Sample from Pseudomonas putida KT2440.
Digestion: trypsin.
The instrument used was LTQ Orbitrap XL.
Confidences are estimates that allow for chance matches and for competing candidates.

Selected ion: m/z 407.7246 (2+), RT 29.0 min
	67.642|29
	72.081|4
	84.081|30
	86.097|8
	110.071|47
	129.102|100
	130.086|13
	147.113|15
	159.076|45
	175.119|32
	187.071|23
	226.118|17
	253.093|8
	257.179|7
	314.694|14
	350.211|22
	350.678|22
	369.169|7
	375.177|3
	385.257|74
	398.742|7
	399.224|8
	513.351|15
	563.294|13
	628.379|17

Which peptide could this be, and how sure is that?
DADKPLR
Estimated confidence: firm

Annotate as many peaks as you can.
imm(K-NH3) 84.081, imm(L/I) 86.097, a2 159.076, y1 175.119, b2 187.071, y4(2+) 257.179, y5(2+) 314.694, y6(2+) 350.211, y3 385.257, y4 513.351, y5 628.379

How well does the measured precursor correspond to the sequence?
Expected m/z 407.7245; deviation +0.2 ppm.

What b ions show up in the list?
b2.

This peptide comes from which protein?
DNA-directed RNA polymerase subunit beta' (rpoC, Q88QP1), residues 1374 to 1380.